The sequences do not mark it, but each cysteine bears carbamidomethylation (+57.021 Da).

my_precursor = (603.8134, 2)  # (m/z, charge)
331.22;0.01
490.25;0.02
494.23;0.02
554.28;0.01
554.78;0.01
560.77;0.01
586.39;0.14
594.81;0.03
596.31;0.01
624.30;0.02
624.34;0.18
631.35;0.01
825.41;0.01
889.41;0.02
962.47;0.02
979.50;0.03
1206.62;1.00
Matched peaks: {"331.22": "y_2", "490.25": "y_8++", "554.28": "y_9++", "554.78": "y_9++ iso1", "594.81": "p-H2O++", "962.47": "y_8-NH3", "979.50": "y_8", "1206.62": "p"}
Leading candidate: VQYGLDEARR (85%)
Modified residues: none; Theoretical neutral mass: 1205.6153 Da; Share of listed intensity explained: 72%; Bond coverage: 3 of 9; Species: Caulobacter vibrioides; Precursor neutral mass: 1205.612 Da; Cleavage: one end was not made by the enzyme; Residues the ladder does not order: Y3-A8

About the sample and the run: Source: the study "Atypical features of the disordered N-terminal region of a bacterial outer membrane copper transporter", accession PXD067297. The sample comes from Caulobacter vibrioides NA1000. Experimental condition: strain: NA1000; medium: PYE. Digestion of the proteins employed trypsin. The spectra were recorded on timsTOF Pro.